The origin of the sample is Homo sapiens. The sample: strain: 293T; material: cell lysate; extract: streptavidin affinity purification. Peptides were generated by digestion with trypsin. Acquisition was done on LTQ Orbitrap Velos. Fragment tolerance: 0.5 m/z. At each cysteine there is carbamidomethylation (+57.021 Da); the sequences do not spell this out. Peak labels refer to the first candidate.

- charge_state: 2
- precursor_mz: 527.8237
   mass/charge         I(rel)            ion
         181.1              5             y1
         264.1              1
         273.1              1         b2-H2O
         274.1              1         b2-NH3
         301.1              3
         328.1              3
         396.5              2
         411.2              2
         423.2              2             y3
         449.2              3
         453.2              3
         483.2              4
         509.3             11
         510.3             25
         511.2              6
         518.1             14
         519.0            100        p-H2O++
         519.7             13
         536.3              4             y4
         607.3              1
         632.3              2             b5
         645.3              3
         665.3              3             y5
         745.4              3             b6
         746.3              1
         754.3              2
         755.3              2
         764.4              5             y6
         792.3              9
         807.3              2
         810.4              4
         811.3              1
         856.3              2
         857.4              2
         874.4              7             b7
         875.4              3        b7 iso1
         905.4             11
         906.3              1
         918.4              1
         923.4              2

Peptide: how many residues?
Residues: 8.

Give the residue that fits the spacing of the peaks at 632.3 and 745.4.
The spacing comes out at 113.1. That corresponds to leucine or isoleucine (L/I), residue mass 113.1.

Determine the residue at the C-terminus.
R (arginine).

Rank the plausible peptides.
1. QR[Label:13C(6)]VELLER[Label:13C(6)], confident, 99%